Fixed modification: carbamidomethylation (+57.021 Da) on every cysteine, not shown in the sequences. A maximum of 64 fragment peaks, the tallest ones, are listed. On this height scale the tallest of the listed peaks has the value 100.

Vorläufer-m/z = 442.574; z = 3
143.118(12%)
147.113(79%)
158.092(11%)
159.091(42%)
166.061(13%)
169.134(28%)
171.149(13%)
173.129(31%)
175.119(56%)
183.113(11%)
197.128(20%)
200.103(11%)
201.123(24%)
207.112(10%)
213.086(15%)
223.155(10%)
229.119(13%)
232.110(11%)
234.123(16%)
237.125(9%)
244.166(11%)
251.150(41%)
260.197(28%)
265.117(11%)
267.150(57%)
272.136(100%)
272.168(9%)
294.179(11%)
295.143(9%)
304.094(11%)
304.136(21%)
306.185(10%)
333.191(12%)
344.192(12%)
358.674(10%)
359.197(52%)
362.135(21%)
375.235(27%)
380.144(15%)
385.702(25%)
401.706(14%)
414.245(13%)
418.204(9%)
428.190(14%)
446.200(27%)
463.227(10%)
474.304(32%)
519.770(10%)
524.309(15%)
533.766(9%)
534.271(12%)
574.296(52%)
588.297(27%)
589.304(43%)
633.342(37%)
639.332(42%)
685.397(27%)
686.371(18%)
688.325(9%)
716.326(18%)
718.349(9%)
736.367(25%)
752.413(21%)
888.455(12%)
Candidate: RDSSKIDTYLK - secure
Mods: none
Share of listed intensity explained: 33%
Neutral mass: 1324.700 Da
Order not fixed by the main ion series: R1-D2, T8-Y9
Explained peaks: y1 (147.113), y2 (260.197), b2 (272.136), b6^2 (344.192), internal-DTY-18 (362.135), internal-DTY (380.144), b7^2 (401.706), a4 (418.204), b4-18 (428.190), b4 (446.200), y4 (524.309), b9^2 (533.766), b9^2 M+1 (534.271), b5 (574.296), y5 (639.332), y6 (752.413)

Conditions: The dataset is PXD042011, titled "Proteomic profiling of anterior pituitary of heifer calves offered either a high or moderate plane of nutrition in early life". The sample analysed here came from Bos taurus. Experimental condition: material: anterior pituitary; treatment: high plane of nutrition; time: 21 weeks of age. Peptides were generated by digestion with trypsin. Data were collected with HCD fragmentation on Q Exactive HF.